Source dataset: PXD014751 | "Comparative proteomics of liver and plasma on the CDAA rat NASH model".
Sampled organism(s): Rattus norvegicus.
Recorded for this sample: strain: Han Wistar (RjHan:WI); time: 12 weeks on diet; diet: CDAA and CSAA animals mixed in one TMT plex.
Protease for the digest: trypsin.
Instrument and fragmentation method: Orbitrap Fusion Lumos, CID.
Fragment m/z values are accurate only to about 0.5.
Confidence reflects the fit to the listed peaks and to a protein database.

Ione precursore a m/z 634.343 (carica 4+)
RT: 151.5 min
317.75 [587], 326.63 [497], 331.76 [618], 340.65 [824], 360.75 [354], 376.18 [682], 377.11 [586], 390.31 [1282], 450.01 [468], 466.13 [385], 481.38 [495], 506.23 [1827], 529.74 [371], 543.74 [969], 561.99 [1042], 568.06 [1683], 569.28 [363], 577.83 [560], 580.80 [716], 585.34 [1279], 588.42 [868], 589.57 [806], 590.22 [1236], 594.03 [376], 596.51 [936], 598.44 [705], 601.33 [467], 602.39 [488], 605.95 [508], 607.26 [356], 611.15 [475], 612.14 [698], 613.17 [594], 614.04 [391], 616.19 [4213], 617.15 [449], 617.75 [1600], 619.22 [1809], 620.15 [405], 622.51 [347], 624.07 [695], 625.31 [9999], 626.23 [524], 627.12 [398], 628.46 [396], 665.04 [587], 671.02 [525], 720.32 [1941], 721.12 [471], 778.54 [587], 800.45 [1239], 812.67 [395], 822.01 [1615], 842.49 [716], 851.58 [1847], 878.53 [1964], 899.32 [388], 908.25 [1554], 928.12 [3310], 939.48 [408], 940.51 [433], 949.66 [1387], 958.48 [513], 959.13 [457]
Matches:
1. [+229.1629]-VHTIVISVQHNEDITLEAMR | firm
Matched intensity: 36%; Neutral mass: 2533.343 Da
Assignments: 928.12 -> y16++ | 878.53 -> y15++ | 720.32 -> y6 | 851.58 -> b13++ | 506.23 -> y4 | 619.22 -> y5 | 568.06 -> b13+++ | 822.01 -> y14++ | 908.25 -> b14++ | 949.66 -> b15-H2O++ | 390.31 -> b5++ | 596.51 -> y10++ | 340.65 -> b4++ | 778.54 -> y13++ | 721.12 -> y6 isotope | 620.15 -> y5 isotope | 466.13 -> b2